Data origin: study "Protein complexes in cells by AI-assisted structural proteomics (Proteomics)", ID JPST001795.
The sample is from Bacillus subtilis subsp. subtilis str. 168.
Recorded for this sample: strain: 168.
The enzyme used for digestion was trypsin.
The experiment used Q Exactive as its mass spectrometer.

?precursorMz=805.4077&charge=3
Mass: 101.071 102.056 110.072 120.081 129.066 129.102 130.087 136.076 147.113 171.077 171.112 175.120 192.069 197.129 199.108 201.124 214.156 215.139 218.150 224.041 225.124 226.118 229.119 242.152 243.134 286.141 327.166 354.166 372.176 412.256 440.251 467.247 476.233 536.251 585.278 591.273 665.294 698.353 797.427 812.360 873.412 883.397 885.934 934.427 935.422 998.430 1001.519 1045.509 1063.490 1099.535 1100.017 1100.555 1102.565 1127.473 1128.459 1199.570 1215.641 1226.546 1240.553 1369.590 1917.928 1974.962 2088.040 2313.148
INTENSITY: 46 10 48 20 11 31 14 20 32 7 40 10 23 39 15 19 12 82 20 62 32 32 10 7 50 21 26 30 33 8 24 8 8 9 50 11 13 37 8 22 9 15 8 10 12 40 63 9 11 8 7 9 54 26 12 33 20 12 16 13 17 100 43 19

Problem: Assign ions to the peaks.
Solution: 147.113: y1 | 218.150: y2 | 476.233: y4 | 591.273: y5 | 1001.519: y9 | 1102.565: y10 | 1215.641: y11 | 885.934: y16^2 | 1917.928: y17 | 1974.962: y18 | 2088.040: y19 | 2313.148: y21 | 199.108: b2 | 327.166: b3 | 440.251: b4 | 1199.570: b11 | 129.102: y1-18 | 130.087: y1-17 | 201.124: y2-17 | 1099.535: y20-18^2 | 698.353: b13-18^2 | 171.112: a2 | 412.256: a4 | 197.129: internal IT-18 | 214.156: internal QI-28 | 215.139: internal IT | 226.118: internal PQ | 229.119: internal LD | 242.152: internal QI | 286.141: internal TPS | 101.071: immonium Q | 102.056: immonium E | 110.072: immonium H | 120.081: immonium F

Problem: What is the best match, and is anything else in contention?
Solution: TPQIGFTETSHITPSILDEEAK (prob. 0.99)

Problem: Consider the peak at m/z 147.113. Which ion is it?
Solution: The signal at m/z 147.113 is annotated y1: the last residue (K), charge 1+.

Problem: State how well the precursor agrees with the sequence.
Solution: Calculated m/z 805.4077 implies an error of 0.0 ppm.

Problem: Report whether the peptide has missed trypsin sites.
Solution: Zero.

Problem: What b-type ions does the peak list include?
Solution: b2, b3, b4 and b11.